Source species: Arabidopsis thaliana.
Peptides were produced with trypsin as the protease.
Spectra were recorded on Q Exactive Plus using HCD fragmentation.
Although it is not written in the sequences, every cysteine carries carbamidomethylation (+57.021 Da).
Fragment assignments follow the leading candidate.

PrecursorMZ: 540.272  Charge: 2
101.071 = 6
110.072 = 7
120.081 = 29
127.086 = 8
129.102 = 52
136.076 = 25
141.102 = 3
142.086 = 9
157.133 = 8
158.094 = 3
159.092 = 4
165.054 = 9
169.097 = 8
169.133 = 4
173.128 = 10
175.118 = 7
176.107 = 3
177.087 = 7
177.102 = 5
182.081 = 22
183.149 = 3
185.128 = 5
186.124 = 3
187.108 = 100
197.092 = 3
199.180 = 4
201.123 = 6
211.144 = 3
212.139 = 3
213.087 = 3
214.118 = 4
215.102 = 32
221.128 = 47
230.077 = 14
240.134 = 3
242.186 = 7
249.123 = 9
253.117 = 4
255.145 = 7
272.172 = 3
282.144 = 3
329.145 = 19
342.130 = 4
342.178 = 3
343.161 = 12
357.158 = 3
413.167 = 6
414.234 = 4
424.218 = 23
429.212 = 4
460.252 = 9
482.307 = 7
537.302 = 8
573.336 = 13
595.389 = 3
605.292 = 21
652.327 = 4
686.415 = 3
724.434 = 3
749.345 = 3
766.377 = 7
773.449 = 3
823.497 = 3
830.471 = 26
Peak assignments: 182.081 y1+, 424.218 y4+, 537.302 y5+, 652.327 y6+, 766.377 y7+, 215.102 b2+, 749.345 y7-NH3+, 197.092 b2-H2O+, 187.108 a2+, 329.145 internal VND, 343.161 internal NDL, 414.234 internal DLKG, 136.076 immonium Y
Candidates, best first:
#1 DVVNDLKGGY [99%]
Modifications: none
Formula: C47H74N12O17
Calculated mass: 1078.5295 Da
Bond coverage: 6 of 9
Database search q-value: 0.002
Order not fixed by the main ion series: D1-V2, K7-G9